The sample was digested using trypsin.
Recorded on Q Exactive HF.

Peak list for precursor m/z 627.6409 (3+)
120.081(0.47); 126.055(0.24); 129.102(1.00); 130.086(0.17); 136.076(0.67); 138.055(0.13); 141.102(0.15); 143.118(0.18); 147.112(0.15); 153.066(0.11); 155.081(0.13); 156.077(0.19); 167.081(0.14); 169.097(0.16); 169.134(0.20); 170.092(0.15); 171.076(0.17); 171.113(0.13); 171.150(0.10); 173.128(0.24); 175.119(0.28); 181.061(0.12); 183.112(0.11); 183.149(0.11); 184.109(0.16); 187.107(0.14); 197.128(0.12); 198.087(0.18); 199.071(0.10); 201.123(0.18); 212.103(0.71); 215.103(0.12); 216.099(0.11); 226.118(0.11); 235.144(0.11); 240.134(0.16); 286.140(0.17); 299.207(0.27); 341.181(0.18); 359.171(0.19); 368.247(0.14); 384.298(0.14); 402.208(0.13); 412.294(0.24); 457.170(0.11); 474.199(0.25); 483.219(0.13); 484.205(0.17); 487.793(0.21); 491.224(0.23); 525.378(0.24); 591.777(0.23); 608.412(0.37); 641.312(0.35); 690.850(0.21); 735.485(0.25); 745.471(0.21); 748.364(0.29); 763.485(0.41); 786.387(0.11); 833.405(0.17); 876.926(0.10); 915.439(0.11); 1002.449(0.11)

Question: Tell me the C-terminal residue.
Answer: Arginine [R].

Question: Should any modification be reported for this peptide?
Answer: Negative.

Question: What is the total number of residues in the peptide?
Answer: Length: 17 residues.

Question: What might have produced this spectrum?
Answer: QSGLDVVYSETGREQGR
How sure: confident
Next best: nothing close

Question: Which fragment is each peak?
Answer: 136.076 = imm(Y) | 175.119 = y1 | 198.087 = b2-H2O | 199.071 = b2-NH3 | 216.099 = b2 | 286.140 = internal GLD | 402.208 = y7^2+ | 483.219 = b5-H2O | 484.205 = b5-NH3 | 591.777 = y10^2+ | 641.312 = y11^2+ | 690.850 = y12^2+ | 748.364 = y13^2+ | 786.387 = y7-NH3 | 833.405 = y15^2+ | 876.926 = y16^2+ | 915.439 = y8-NH3 | 1002.449 = y9-NH3

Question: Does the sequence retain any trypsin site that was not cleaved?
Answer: missed=1; after R13.